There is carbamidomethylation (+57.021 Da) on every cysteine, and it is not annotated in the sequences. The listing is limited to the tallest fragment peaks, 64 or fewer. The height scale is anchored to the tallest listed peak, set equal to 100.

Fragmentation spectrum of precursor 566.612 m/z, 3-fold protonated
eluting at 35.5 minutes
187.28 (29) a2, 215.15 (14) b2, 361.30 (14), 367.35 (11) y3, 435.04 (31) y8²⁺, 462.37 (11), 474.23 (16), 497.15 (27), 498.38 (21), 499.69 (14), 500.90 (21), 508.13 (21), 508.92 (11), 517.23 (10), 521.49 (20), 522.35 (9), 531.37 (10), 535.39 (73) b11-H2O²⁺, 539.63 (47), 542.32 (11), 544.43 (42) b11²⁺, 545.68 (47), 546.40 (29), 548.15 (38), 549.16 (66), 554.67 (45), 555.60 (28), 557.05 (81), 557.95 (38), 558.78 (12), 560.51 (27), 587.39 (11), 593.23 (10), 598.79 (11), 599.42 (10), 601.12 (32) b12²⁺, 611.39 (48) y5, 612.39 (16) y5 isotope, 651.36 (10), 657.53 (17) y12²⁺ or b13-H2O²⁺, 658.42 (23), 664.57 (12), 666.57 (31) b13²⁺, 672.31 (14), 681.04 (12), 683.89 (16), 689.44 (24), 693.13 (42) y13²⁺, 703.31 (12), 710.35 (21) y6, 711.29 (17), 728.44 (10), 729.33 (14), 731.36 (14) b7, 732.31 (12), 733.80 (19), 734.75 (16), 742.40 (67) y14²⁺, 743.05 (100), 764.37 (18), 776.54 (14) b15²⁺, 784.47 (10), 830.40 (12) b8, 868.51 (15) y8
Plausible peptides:
- DVVACDAVASVIMGYK (confidence 0.99)
Mods: only the fixed ones | Molecular formula: C73H120N18O24S2 | Theoretical neutral mass: 1696.8164 Da | Intensity explained: 33% | Backbone bonds with an ion: 9 of 15 | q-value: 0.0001 | Observed mass: 1696.814 Da

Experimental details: Sample origin: Eubacterium limosum. Sample details: strain: ATCC 8486; genome: CP019962.1; material: cells; treatment: gamma-butyrobetaine as growth substrate; dose: 50 mM; medium: defined anaerobic low salt medium. Proteins were digested with trypsin. Instrument: Orbitrap Fusion. The fragment scans are low resolution (about ±0.5 m/z).